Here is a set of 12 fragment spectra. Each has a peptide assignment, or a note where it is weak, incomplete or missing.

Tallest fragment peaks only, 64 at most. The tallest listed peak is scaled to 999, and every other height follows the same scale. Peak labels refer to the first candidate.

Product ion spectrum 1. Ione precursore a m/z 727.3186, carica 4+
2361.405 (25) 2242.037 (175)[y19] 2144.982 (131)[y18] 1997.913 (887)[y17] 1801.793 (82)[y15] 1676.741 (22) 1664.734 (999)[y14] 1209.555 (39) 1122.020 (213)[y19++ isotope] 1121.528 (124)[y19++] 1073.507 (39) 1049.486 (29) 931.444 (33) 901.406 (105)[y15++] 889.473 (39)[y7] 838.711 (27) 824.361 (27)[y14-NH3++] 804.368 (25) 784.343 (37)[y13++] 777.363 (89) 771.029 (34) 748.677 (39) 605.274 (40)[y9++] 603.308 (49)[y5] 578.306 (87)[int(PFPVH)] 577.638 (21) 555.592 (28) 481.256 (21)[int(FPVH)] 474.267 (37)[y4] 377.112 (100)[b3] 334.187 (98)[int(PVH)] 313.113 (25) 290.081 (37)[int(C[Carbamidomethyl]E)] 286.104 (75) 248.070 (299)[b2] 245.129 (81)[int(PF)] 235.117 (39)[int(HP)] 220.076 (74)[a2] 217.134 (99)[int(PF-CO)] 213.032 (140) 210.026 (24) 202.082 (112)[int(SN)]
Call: SC[Carbamidomethyl]ESNSPFPVHPGTAEC[Carbamidomethyl]C[Carbamidomethyl]TK[Carbamidomethyl]EGLER, moderate, 70%
Neutral mass: 2905.245 Da

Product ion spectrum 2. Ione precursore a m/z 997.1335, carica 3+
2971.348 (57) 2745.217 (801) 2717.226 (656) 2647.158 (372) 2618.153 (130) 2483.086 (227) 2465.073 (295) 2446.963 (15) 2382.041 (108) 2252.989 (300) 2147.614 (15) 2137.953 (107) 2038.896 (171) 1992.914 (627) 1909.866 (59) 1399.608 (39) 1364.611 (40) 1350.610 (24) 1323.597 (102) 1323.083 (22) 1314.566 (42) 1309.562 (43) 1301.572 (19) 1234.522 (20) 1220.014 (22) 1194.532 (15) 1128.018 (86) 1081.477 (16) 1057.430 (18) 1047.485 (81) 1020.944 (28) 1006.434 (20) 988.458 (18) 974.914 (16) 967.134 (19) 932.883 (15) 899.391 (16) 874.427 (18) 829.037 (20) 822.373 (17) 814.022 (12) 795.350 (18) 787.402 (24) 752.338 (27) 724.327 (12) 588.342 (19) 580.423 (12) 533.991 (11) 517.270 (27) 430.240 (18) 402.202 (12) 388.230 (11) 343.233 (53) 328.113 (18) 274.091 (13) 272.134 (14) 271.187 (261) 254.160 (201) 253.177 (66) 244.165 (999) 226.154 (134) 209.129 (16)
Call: no reliable match
Neutral mass: 2988.379 Da

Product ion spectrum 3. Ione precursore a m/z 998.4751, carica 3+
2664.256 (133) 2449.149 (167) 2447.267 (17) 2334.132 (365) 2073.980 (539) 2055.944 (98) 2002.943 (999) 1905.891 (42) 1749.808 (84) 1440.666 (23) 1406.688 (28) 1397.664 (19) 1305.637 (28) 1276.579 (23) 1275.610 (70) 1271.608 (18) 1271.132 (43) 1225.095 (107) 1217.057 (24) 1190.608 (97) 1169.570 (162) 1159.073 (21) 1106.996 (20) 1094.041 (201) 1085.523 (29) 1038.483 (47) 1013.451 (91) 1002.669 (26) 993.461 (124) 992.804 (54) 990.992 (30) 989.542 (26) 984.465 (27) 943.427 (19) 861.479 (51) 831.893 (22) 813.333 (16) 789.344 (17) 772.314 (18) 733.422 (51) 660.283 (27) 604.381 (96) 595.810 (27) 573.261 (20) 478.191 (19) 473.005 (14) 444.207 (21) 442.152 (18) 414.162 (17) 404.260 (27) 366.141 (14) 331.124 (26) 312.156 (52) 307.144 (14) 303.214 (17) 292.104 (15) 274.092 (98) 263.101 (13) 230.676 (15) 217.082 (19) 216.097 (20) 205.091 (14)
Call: unidentified
Neutral mass: 2992.403 Da

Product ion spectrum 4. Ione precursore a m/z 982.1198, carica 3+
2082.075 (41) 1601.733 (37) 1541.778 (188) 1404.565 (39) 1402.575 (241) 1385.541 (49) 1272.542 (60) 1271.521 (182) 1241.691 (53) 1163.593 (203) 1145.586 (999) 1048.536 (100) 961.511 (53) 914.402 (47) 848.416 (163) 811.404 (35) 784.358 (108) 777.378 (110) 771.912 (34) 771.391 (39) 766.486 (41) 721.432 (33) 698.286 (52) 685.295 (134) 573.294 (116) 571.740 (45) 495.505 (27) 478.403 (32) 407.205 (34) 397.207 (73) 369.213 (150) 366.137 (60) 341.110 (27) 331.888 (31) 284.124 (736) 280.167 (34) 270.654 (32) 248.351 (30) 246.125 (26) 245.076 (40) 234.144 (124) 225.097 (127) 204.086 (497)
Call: no confident match
Neutral mass: 2943.338 Da

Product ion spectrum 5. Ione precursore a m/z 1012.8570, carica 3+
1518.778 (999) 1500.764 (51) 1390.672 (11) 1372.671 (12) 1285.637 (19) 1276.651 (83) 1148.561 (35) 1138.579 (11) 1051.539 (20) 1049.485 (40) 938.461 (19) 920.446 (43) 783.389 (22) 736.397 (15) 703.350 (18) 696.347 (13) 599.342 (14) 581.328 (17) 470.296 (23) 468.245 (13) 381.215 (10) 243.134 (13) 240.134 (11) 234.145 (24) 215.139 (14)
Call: no confident match
Neutral mass: 3035.549 Da

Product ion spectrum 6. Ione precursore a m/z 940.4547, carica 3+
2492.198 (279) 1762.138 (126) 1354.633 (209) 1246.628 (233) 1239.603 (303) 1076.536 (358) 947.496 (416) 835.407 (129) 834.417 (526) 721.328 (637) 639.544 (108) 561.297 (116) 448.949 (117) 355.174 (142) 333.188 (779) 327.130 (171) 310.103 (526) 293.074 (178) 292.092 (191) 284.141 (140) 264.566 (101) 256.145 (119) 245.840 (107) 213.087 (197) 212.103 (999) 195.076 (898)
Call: no confident match
Neutral mass: 2818.342 Da

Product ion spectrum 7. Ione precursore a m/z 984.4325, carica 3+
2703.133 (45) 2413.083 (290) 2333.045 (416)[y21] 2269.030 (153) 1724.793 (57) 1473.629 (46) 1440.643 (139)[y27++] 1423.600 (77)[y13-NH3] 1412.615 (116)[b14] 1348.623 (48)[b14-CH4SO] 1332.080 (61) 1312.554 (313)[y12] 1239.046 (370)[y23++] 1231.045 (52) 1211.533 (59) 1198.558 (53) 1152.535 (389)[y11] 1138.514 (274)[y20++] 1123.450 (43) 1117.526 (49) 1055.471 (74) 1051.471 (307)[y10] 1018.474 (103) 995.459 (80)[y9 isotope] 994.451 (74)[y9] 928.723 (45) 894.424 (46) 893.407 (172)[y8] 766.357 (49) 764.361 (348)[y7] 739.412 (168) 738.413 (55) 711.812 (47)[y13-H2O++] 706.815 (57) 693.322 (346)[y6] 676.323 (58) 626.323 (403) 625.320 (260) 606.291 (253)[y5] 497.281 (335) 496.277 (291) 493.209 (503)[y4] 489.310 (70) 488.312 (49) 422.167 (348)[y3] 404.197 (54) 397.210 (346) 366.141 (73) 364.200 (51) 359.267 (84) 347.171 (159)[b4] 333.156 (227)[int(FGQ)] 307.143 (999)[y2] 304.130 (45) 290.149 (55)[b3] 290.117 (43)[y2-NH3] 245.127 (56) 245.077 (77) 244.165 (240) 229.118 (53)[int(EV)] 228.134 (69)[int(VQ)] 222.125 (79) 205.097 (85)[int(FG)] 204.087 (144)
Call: AAFGQGSGPIM[Oxidation]LDEVQC[Carbamidomethyl]TGTEASLADC[Carbamidomethyl]K with a sodium ion in place of a proton (+21.982 Da); the site is not settled, moderate, 70% / AAFGQGSGP[Oxidation]IMLDEVQC[Carbamidomethyl]TGTEASLADC[Carbamidomethyl]K and a sodium ion in place of a proton (+21.982 Da), position not fixed by the fragments, very low, 15%
Positional isomers that this scan does not fully resolve.
Protein match: Galectin-3-binding protein (LGALS3BP, Q08380)
Protein positions: 77-104
Neutral mass: 2950.276 Da

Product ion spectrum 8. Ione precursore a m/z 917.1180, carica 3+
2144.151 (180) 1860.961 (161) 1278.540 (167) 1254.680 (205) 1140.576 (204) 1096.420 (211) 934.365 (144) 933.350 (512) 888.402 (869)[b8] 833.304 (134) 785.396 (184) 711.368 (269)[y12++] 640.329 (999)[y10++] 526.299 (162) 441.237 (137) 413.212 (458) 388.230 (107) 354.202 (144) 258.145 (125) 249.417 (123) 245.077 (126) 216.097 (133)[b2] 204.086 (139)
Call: TNINSSRDPDNIAAWYLRSNNGNR with an M+1 precursor, low, 55%
Neutral mass: 2748.332 Da (M+1 peak)

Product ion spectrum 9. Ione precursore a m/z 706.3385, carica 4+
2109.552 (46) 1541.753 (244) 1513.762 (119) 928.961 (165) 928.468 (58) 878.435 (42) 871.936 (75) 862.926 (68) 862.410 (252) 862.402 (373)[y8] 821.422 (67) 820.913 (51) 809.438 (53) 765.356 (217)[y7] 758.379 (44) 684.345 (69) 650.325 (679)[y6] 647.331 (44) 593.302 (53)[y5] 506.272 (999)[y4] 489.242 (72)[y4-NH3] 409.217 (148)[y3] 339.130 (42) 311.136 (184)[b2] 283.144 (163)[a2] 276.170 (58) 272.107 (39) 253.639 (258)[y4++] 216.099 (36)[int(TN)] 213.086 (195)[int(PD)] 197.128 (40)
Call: YFK[Carbamidomethyl]P[Oxidation]GMPFDLMVFVTNPDGSPAYR, very low, 15% / YFK[Carbamidomethyl]PGMPFDLM[Oxidation]VFVTNPDGSPAYR, very low, 5% / [Carbamidomethyl]-YFKPGMPFDLM[Oxidation]VFVTNPDGSPAYR, very low, 5% / YFK[Carbamidomethyl]PGM[Oxidation]PFDLMVFVTNPDGSPAYR, very low, 5%
Positional isomers that this scan does not fully resolve.
Neutral mass: 2821.325 Da

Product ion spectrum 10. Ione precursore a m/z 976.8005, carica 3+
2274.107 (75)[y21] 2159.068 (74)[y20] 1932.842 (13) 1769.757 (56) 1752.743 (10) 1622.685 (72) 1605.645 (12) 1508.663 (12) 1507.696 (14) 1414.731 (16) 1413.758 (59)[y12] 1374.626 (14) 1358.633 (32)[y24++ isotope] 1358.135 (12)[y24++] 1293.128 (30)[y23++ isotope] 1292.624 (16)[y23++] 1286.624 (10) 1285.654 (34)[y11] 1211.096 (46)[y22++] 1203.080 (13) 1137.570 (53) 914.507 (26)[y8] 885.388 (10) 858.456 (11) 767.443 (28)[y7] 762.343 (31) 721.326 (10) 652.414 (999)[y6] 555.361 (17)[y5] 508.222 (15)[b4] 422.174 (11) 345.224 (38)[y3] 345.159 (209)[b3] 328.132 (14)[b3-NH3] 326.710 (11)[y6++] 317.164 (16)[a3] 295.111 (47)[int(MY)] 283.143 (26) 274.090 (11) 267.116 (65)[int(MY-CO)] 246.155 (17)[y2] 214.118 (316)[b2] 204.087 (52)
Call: NVMYFN[Deamidated]GNSDASTIKENQFDPPIVAR, moderate, 75% / NVMYFNGNSDASTIKEN[Deamidated]QFDPPIVAR, very low, 15%
Positional isomers that this scan does not fully resolve.
Protein match: Coagulation factor V (F5, P12259)
Protein positions: 2014-2039
Neutral mass: 2927.380 Da

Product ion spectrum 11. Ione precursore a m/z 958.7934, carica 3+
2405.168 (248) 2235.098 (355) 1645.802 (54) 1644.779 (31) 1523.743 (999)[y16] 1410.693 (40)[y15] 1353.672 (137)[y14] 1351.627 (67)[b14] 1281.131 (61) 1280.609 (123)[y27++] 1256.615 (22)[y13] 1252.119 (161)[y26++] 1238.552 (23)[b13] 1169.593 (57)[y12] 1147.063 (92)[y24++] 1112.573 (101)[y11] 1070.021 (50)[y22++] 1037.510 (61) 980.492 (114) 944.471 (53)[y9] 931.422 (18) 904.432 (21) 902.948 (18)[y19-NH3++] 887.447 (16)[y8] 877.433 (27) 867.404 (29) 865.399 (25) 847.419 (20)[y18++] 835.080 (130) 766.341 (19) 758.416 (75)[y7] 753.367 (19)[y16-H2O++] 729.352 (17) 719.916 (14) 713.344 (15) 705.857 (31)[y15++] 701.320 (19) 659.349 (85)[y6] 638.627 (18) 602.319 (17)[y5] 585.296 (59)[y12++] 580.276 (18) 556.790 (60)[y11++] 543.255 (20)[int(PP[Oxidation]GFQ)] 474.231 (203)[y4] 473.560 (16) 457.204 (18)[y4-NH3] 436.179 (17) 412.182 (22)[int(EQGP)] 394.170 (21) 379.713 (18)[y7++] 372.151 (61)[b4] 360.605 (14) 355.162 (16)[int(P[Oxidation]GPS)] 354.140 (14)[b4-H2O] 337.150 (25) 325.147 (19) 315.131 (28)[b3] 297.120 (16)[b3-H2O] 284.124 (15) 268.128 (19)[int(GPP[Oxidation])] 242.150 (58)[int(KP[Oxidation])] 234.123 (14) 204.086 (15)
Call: GEQGPP[Oxidation]GPP[Oxidation]GFQGLP[Oxidation]GPSGPAGEVGKP[Oxidation]GER, moderate, 70%
Neutral mass: 2873.358 Da

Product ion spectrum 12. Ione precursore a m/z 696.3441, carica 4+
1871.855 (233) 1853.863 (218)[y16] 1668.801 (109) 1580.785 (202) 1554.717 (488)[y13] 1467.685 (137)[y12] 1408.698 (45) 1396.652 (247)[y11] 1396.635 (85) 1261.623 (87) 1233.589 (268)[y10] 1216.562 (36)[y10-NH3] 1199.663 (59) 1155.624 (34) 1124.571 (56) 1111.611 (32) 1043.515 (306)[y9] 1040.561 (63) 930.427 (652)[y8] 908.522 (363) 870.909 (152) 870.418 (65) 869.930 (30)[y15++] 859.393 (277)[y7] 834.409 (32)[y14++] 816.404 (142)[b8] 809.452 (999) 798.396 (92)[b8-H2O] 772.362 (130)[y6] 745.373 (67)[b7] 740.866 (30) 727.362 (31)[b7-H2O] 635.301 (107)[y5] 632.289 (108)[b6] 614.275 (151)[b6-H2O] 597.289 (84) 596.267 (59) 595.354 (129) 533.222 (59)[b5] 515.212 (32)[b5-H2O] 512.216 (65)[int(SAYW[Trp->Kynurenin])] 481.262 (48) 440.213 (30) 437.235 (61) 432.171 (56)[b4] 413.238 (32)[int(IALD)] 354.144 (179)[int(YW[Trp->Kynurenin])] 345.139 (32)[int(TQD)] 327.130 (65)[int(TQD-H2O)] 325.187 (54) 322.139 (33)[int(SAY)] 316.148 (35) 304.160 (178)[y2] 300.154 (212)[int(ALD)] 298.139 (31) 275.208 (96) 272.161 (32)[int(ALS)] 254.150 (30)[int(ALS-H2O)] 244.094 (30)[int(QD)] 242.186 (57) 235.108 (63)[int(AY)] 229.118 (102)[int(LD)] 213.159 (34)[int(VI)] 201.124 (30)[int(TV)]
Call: STQDTVIALDALSAYW[Trp->Kynurenin]IASHTTEER, high, 90%
Elemental formula: C120H188N32O44
Bond coverage: 18 of 24
Neutral mass: 2781.347 Da

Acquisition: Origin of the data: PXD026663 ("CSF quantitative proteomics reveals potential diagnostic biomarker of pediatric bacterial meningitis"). The sample was taken from Homo sapiens. Protein cleavage by trypsin. MS used: Q Exactive. Note that fragments of known charge are reported as if singly charged.